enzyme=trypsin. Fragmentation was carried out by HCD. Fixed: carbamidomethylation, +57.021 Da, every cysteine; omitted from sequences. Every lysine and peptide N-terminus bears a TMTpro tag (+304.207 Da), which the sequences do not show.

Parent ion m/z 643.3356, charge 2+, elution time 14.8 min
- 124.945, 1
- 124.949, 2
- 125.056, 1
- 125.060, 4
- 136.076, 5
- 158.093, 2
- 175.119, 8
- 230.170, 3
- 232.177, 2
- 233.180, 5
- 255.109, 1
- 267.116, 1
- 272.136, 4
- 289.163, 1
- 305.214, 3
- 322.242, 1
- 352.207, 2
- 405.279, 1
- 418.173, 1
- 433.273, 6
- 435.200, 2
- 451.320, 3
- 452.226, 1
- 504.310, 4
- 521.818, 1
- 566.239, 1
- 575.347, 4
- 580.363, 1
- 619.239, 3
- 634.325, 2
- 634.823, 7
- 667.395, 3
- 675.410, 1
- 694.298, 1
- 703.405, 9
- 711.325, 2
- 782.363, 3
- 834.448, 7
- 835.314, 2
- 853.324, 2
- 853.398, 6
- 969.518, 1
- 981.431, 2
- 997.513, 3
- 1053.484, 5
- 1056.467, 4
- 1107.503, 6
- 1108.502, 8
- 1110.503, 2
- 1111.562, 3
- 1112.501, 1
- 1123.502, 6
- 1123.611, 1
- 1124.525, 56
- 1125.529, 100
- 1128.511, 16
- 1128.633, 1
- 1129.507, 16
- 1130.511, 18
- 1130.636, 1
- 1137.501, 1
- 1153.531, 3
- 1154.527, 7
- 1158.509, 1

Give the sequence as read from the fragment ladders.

The precursor, m/z 643.3356 with charge state 2+, has neutral mass 1284.657 Da.

y ions: C-terminus first, starting mass water plus a proton (19.018):
y1 175.119: +156.101 = R
y2 289.163: +114.044 = N
y3 452.226: +163.063 = Y
y5 711.325: +259.099 = perhaps C(+57.02) + V, or M + Q (order unknown)
y6 782.363: +71.038 = A
y7 853.398: +71.035 = A
Intact peptide (MH+) less the final y ion: 432.27 = Q with the terminal +304.21

With a proton (1.007) as the starting point, the b ladder from the N-terminus reads:
b1 433.273: +432.266 = Q with the terminal +304.21
b2 504.310: +71.037 = A
b3 575.347: +71.037 = A
b4 703.405: +128.058 = Q
b5 834.448: +131.043 = M
b6 997.513: +163.065 = Y
b7 1111.562: +114.049 = N
Mass difference, last b ion to MH+ minus H2O: 156.09 = R

Assigned peptide QAAQMYNR, theoretical mass 1284.657 Da.

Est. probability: 99%
Peaks accounted for:
- 175.119: y_1
- 289.163: y_2
- 452.226: y_3
- 711.325: y_5
- 782.363: y_6
- 853.398: y_7
- 433.273: b_1
- 504.310: b_2
- 575.347: b_3
- 703.405: b_4
- 834.448: b_5
- 997.513: b_6
- 1111.562: b_7
- 158.093: y_1-NH3
- 272.136: y_2-NH3
- 435.200: y_3-NH3
- 566.239: y_4-NH3
- 694.298: y_5-NH3
- 405.279: a_1
- 675.410: a_4
- 969.518: a_6
- 634.325: parent-H2O(2+)
- 634.823: parent-NH3(2+)
- 136.076: Y immonium
- 305.214: tag ion